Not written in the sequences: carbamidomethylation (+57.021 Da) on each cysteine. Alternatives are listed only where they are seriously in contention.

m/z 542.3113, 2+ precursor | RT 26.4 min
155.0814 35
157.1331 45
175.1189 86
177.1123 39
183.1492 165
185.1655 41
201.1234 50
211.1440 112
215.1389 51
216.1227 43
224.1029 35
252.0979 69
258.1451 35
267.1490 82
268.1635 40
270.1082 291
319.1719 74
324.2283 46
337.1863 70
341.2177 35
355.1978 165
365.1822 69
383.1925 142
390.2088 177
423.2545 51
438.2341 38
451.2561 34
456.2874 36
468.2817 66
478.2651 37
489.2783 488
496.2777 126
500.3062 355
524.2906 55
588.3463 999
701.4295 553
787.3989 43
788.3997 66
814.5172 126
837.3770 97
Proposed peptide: DGPLLVVASGR
Probability: 0.99
Molecular formula: C47H82N14O15; Monoisotopic mass: 1082.6084 Da; Explained intensity: 76%; Bond coverage: 8 of 10; Precursor neutral mass: 1082.608 Da
Ion assignments: 155.0814 -> internal GP; 175.1189 -> y(1); 183.1492 -> internal PL-CO; 211.1440 -> internal PL; 252.0979 -> b(3)-H2O; 258.1451 -> internal VAS; 268.1635 -> internal GPL; 270.1082 -> b(3); 319.1719 -> y(3); 324.2283 -> internal PLL; 355.1978 -> a(4); 365.1822 -> b(4)-H2O; 383.1925 -> b(4); 390.2088 -> y(4); 456.2874 -> y(9)++; 468.2817 -> a(5); 478.2651 -> b(5)-H2O; 489.2783 -> y(5); 496.2777 -> b(5); 588.3463 -> y(6); 701.4295 -> y(7); 814.5172 -> y(8)

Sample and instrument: The sample comes from Nicotiana benthamiana. Recorded for this sample: material: leaf; treatment: biotin labelling; extract: streptavidin enrichment of biotinylated proteins. The peptides result from digestion with trypsin. Precursors were fragmented using HCD; instrument: Q Exactive.